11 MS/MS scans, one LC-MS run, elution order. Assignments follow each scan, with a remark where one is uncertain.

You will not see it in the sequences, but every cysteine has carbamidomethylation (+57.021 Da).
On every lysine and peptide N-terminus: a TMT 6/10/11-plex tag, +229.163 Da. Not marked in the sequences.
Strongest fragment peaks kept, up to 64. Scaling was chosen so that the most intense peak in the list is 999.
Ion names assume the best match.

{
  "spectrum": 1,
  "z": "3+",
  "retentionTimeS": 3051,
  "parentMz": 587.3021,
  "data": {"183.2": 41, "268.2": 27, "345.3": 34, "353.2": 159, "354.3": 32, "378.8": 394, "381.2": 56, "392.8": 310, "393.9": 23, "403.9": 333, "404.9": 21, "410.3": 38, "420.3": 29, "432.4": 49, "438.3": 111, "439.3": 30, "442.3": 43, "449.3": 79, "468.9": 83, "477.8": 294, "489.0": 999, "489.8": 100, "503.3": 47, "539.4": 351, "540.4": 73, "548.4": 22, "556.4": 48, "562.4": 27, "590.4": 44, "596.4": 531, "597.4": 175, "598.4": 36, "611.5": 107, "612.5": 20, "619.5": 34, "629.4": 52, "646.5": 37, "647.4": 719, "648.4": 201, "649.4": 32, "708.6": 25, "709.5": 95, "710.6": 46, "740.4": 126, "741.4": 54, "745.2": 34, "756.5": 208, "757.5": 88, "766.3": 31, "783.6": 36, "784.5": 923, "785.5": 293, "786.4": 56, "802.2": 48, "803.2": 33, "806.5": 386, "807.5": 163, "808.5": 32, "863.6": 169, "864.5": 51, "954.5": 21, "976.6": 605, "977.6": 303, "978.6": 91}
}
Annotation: 345.3 b1, 392.8 b6^2+, 403.9 y8^2+, 432.4 y9^2+, 442.3 y4, 449.3 b7^2+, 468.9 b8-H2O^2+, 477.8 b8^2+, 489.0 y10^2+, 503.3 b3, 539.4 y5, 540.4 y5 iso1, 562.4 a4, 590.4 b4, 596.4 y6, 597.4 y6 iso1, 611.5 b11^2+, 647.4 b5, 648.4 b5 iso1, 708.6 y15^2+, 709.5 y7, 710.6 y7 iso1, 756.5 a6, 784.5 b6, 785.5 b6 iso1, 806.5 y8, 807.5 y8 iso1, 863.6 y9, 864.5 y9 iso1, 954.5 b8, 976.6 y10, 977.6 y10 iso1
Best hit: DGTSGHP[+15.9949]GPIGPP[+15.9949]GPR
Chance of being right: 70%

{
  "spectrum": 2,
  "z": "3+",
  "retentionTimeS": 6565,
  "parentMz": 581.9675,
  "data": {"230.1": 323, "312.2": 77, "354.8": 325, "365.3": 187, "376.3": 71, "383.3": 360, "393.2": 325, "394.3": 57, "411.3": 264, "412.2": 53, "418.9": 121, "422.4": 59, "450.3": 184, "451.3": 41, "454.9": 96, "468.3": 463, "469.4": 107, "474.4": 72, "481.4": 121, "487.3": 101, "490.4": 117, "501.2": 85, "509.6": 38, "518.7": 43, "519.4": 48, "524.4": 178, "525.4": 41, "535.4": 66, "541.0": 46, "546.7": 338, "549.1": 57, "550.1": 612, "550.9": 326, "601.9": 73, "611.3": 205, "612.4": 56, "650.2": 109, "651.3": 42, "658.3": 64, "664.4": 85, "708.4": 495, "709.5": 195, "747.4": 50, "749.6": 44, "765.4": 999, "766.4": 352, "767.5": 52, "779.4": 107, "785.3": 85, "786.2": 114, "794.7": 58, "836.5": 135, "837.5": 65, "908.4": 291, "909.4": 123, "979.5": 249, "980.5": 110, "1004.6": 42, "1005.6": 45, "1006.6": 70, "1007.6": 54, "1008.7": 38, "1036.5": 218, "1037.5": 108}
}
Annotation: 312.2 y2, 354.8 y6^2+, 383.3 y7^2+, 393.2 y3-H2O, 411.3 y3, 412.2 y3 iso1, 418.9 y8^2+, 454.9 b5^2+, 474.4 y9-H2O^2+, 481.4 b6-H2O^2+, 490.4 b6^2+, 501.2 b2, 518.7 b7^2+, 524.4 y4, 525.4 y4 iso1, 541.0 y10^2+, 601.9 b9-H2O^2+, 611.3 y5, 612.4 y5 iso1, 664.4 b3, 708.4 y6, 709.5 y6 iso1, 747.4 y7-H2O, 765.4 y7, 766.4 y7 iso1, 779.4 b4, 785.3 b12^2+, 836.5 y8, 837.5 y8 iso1, 908.4 b5, 909.4 b5 iso1, 979.5 b6, 980.5 b6 iso1, 1036.5 b7, 1037.5 b7 iso1
Best hit: QE[+14.0157]YDEAGPSIVHR
Chance of being right: 75%
Competing matches: QEYD[+14.0157]EAGPSIVHR [10%]
The site of the modification is ambiguous.

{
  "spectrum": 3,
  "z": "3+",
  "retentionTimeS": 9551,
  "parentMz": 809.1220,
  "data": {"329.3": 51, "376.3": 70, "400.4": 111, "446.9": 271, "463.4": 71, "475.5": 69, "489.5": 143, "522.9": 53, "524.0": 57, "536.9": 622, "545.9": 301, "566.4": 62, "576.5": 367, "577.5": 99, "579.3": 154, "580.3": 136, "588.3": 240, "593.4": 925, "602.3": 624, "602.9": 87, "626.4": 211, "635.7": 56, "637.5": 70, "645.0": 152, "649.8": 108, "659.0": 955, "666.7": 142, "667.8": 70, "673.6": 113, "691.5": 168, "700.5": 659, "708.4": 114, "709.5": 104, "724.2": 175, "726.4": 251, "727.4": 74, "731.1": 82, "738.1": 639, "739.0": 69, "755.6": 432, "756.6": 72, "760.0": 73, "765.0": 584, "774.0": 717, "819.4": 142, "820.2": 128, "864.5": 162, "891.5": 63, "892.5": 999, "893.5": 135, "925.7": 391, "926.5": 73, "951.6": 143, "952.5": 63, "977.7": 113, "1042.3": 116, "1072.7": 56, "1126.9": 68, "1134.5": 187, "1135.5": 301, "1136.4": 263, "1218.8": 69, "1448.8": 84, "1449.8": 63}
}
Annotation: 376.3 y1, 463.4 y2, 489.5 b4^2+, 576.5 y3, 577.5 y3 iso1, 602.3 b6^2+ or b3-H2O, 602.9 y11^3+, 666.7 b7^2+, 691.5 y4, 738.1 b8^2+, 819.4 b9^2+, 925.7 b11^2+, 951.6 y6, 952.5 y6 iso1, 977.7 b4, 1042.3 y13^2+, 1448.8 y10, 1449.8 y10 iso1
Best hit: LNYKPQEE[+14.0157]YPDLSK
Chance of being right: 65%
Competing matches: LNYKPQE[+14.0157]EYPDLSK [25%]
The site of the modification is ambiguous.
From protein: Creatine kinase M-type (Ckm, P07310)

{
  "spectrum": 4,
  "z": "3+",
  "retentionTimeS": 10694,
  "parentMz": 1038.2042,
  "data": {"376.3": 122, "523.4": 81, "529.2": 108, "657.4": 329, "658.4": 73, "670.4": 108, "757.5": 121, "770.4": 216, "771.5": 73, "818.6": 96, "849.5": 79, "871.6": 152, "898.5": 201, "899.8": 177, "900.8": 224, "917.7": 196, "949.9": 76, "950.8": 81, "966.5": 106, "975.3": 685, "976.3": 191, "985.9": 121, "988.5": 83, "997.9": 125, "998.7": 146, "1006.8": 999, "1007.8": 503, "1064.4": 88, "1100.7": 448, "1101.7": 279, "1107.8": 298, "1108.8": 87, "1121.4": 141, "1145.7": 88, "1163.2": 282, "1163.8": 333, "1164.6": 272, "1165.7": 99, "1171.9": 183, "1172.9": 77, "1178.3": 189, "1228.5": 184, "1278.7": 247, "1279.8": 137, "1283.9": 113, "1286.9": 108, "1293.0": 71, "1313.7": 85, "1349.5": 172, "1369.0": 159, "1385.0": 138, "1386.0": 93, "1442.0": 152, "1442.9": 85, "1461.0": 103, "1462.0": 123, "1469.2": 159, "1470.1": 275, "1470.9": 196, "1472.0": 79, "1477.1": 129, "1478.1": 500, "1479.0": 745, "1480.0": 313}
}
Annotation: 376.3 y1, 523.4 y2, 529.2 b3, 657.4 b4, 658.4 b4 iso1, 670.4 y3, 757.5 y4, 770.4 b5, 771.5 b5 iso1, 818.6 y9^2+, 871.6 y5, 898.5 b6, 949.9 y11^2+, 966.5 b13-H2O^2+, 975.3 b13^2+, 1006.8 y12^2+, 1100.7 b8, 1101.7 b8 iso1, 1145.7 y7-H2O, 1163.8 y7, 1164.6 y7 iso1, 1278.7 y8, 1279.8 y8 iso1, 1286.9 b18-H2O^2+, 1293.0 y17^2+
Best hit: NANQIQSDN[+0.9840]VYKDEYNSFFK
Chance of being right: 50%
Competing matches: NANQIQSDNVYKDEYNSFFK with an M+1 precursor [25%]; NANQIQSDNVYKDEYN[+0.9840]SFFK [5%]

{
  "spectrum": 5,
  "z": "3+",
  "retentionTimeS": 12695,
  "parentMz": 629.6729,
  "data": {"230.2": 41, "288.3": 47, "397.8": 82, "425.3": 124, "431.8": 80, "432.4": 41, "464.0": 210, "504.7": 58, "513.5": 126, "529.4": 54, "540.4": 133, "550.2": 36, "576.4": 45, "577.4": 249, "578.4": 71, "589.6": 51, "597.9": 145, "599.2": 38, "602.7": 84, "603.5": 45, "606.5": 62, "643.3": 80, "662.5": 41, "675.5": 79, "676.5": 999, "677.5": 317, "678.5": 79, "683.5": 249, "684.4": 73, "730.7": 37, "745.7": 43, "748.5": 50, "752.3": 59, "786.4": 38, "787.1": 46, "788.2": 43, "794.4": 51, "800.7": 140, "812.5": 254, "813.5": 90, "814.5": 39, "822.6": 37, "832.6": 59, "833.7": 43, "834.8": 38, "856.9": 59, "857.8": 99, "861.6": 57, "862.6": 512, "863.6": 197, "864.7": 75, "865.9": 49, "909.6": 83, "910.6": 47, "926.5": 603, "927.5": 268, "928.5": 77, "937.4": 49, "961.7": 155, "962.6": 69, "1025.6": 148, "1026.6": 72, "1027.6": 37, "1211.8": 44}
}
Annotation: 288.3 y2, 397.8 y6-H2O^2+, 425.3 y3, 431.8 b5^2+ or y10-H2O^3+, 464.0 y7^2+, 513.5 y8^2+, 529.4 b7-H2O^2+, 540.4 y4, 577.4 b3, 578.4 b3 iso1, 602.7 b8^2+, 606.5 y9^2+, 676.5 b4, 677.5 b4 iso1, 683.5 y5, 684.4 y5 iso1, 800.7 b11^2+, 812.5 y6, 813.5 y6 iso1, 862.6 b5, 863.6 b5 iso1, 909.6 y7-NH3, 910.6 y7-NH3 iso1, 926.5 y7, 927.5 y7 iso1, 961.7 b6, 962.6 b6 iso1, 1025.6 y8, 1026.6 y8 iso1, 1211.8 y9
Best hit: SFLVWVNEE[+14.0157]DHLR
Chance of being right: 85%
From protein: Creatine kinase M-type (Ckm, P07310)

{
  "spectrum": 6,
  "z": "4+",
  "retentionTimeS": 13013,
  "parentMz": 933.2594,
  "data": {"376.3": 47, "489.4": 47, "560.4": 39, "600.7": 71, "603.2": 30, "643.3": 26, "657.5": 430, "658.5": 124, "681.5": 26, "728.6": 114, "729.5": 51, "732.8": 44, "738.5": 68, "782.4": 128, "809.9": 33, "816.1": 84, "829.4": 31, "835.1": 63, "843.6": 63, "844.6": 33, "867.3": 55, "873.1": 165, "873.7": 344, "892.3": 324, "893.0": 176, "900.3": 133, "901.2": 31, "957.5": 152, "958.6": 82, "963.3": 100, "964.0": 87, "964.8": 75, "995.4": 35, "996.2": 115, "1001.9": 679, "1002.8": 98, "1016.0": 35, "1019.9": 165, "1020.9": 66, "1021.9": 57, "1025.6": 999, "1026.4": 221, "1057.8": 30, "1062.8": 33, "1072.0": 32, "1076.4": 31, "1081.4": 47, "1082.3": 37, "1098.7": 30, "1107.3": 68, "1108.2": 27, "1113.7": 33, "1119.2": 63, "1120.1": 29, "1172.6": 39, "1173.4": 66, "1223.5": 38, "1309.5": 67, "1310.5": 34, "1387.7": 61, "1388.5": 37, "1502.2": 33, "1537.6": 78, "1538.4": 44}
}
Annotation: 376.3 y1, 489.4 y2, 560.4 y3, 657.5 y4, 658.5 y4 iso1, 728.6 y5, 729.5 y5 iso1, 843.6 y6, 844.6 y6 iso1, 893.0 b11^2+ or y16-H2O^2+, 957.5 y7, 958.6 y7 iso1, 1107.3 b15^2+, 1113.7 y9, 1172.6 b16^2+, 1309.5 b19^2+
Best hit: SKIVEYLQSYDE[+14.0157]ITAMTGDGVNDAPALK
Chance of being right: 70%
Competing matches: SKIVE[+14.0157]YLQSYDEITAMTGDGVNDAPALK [10%]; SKIVEYLQSYD[+14.0157]EITAMTGDGVNDAPALK [5%]
The site of the modification is ambiguous.
From protein: Sarcoplasmic/endoplasmic reticulum calcium ATPase 1 (Atp2a1, Q8R429)

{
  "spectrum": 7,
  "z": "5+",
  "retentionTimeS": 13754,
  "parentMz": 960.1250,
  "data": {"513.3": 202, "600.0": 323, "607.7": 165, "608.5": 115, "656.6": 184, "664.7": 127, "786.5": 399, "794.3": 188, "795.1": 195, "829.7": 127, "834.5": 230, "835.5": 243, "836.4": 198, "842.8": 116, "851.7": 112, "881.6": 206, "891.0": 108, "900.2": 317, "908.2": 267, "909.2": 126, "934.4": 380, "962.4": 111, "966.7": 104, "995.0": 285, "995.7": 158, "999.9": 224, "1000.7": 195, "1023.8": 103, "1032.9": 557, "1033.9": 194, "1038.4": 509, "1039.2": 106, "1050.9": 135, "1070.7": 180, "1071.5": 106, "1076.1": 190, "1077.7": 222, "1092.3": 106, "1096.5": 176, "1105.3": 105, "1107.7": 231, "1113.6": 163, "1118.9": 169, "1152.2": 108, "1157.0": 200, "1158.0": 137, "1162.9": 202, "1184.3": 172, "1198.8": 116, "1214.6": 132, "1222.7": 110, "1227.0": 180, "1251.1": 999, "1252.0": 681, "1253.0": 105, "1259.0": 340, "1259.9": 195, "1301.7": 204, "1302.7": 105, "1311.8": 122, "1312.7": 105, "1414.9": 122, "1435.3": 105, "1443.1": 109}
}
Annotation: 900.2 b6, 908.2 b14^2+, 1032.9 y23^3+, 1092.3 b18^2+, 1214.6 b9, 1435.3 y21^2+
Best hit: HLEGM[+15.9949]SDQAIMELNLPTGIPIVYELDQN[+0.9840]LKPTKPMR
Chance of being right: 25%
Competing matches: HLEGM[+15.9949]SDQAIMELNLPTGIPIVYELDQNLKPTKPMR with an M+1 precursor [15%]; HLEGMSDQAIMELNLP[+15.9949]TGIPIVYELDQNLKPTKPMR with an M+1 precursor [10%]; HLEGMSDQAIM[+15.9949]ELNLPTGIPIVYELDQNLKPTKPMR with an M+1 precursor [10%]

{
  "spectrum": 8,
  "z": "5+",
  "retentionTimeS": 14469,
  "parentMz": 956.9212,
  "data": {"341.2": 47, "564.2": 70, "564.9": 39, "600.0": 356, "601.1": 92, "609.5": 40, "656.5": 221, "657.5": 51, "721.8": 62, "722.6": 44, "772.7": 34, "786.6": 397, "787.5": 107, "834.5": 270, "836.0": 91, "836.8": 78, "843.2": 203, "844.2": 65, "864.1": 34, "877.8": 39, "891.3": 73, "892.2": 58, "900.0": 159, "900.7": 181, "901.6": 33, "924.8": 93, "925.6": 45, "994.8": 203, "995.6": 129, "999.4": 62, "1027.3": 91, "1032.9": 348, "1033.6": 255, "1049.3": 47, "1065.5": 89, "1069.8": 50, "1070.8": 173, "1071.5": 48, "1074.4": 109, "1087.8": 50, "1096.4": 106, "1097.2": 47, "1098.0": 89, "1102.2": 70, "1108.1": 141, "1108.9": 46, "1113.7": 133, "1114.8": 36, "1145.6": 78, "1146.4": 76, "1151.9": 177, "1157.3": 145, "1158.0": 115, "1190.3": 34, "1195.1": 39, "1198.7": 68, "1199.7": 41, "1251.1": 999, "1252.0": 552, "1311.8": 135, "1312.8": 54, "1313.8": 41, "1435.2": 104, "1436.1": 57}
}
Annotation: 564.2 b8^2+, 600.0 b9^2+, 609.5 b3, 656.5 b10^2+, 772.7 y9^2+, 786.6 b12^2+, 843.2 b13^2+, 900.0 b14^2+, 999.4 b7, 1032.9 y23^3+, 1070.8 y24^3+, 1113.7 y25^3+, 1195.1 y27^3+, 1198.7 b9, 1199.7 b9 iso1, 1251.1 y17^2+, 1311.8 b10, 1312.8 b10 iso1, 1435.2 y21^2+
Best hit: HLEGMSDQAIMELNLPTGIPIVYELDQN[+0.9840]LKPTKPMR
Chance of being right: 35%
Competing matches: HLEGMSDQAIMELNLPTGIPIVYELDQNLKPTKPMR with an M+1 precursor [15%]; HLEGMSDQAIMELNLPTGIPIVYELDQ[+0.9840]NLKPTKPMR [15%]; HLEGMSDQAIMELN[+0.9840]LPTGIPIVYELDQNLKPTKPMR [5%]

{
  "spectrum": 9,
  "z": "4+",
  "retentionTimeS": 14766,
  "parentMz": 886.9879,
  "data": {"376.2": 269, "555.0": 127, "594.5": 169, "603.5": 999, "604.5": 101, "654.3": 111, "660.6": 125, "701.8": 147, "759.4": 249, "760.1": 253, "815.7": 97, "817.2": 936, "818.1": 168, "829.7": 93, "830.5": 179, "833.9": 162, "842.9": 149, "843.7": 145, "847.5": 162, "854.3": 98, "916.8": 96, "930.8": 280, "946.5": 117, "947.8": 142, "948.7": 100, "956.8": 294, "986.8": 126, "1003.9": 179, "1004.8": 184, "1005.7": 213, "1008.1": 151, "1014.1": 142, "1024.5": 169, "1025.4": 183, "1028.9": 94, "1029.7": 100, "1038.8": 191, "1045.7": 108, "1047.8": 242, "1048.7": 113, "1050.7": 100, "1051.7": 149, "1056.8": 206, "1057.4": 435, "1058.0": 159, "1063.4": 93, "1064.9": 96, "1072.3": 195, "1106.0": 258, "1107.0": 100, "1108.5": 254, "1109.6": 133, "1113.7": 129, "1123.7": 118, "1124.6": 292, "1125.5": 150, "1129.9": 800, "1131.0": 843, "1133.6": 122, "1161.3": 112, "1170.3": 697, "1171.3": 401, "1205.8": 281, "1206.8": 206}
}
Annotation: 376.2 y1, 555.0 y5^2+, 603.5 y6^2+, 654.3 y3, 660.6 y7^2+, 759.4 b11^2+, 817.2 b12^2+, 930.8 b14^2+, 946.5 b8, 956.8 y12^2+, 1014.1 y13^2+, 1045.7 b9, 1047.8 b16^2+, 1108.5 y5, 1109.6 y5 iso1, 1170.3 b18^2+, 1205.8 y6, 1206.8 y6 iso1
Best hit: TEGGATVTVKDDQVFSMNPPKYDK with an M+1 precursor
Chance of being right: 90%
From protein: Myosin-4 (Myh4, Q5SX39)

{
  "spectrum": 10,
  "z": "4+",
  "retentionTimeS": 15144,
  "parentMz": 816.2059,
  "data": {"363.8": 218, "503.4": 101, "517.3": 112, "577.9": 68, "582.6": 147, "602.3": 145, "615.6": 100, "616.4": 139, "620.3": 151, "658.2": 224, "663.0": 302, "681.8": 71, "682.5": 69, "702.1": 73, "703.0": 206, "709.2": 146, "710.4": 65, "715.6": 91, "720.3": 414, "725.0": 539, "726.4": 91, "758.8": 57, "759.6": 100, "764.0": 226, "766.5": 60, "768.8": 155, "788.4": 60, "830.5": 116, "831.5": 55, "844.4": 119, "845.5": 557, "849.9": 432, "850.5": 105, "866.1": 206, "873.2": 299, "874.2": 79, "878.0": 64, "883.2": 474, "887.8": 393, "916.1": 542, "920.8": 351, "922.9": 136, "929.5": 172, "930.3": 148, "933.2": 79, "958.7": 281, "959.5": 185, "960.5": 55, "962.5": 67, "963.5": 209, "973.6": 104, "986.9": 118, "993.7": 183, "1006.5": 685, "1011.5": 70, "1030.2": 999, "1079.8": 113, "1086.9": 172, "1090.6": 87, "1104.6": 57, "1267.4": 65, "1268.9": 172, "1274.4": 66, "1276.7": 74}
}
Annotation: no assignments
Best hit: unassigned

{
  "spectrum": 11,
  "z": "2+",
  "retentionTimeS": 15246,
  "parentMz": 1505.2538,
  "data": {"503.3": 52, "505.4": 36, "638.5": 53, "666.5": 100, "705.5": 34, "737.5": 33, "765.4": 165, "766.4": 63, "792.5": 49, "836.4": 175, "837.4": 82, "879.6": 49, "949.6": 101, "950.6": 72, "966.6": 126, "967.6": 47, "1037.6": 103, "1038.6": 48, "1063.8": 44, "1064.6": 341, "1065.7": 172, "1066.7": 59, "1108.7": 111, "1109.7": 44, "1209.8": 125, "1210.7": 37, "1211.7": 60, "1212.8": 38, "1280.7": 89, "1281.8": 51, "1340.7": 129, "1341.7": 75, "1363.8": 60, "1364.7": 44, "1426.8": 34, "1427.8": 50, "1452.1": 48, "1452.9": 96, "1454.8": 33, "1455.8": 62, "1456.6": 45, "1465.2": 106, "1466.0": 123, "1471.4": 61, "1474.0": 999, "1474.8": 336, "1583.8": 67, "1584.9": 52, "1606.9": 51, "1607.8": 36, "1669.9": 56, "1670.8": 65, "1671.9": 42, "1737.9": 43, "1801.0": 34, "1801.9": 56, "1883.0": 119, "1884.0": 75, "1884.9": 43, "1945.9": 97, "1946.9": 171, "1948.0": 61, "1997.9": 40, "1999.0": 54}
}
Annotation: 503.3 b2, 505.4 y2, 638.5 a3, 666.5 b3, 705.5 y4, 737.5 a4, 765.4 b4, 766.4 b4 iso1, 792.5 y5, 836.4 b5, 837.4 b5 iso1, 879.6 y6, 949.6 b6, 950.6 b6 iso1, 966.6 y7, 967.6 y7 iso1, 1037.6 y8, 1038.6 y8 iso1, 1064.6 b7, 1065.7 b7 iso1, 1108.7 y9, 1109.7 y9 iso1, 1209.8 y10, 1210.7 y10 iso1, 1211.7 b8, 1212.8 b8 iso1, 1280.7 y11, 1281.8 y11 iso1, 1340.7 b9, 1341.7 b9 iso1, 1669.9 y14, 1670.8 y14 iso1, 1801.0 b13, 1945.9 y16
Best hit: LCYVALDFEQ[+0.9840]EMATAASSSSLEK
Chance of being right: 75%
Competing matches: LCYVALDFEQEMATAASSSSLEK with an M+1 precursor [15%]
Either deamidation, or the instrument picked a heavier isotope.

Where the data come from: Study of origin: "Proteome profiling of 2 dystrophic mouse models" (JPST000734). Species of origin: Mus musculus. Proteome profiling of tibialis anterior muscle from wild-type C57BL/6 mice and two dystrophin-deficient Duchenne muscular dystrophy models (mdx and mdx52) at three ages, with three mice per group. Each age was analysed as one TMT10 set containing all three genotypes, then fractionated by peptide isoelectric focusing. Recorded for this sample: strain: C57BL/6 background; material: tibialis anterior muscle; health: mixed: healthy and Duchenne muscular dystrophy models; time: 80 weeks of age; multiplexed genotypes: wild type, mdx, mdx52 (3 mice each). enzyme=trypsin. Spectra were acquired by CID fragmentation; the instrument was Q Exactive. Fragments were measured at unit resolution, so match them within 0.5 m/z.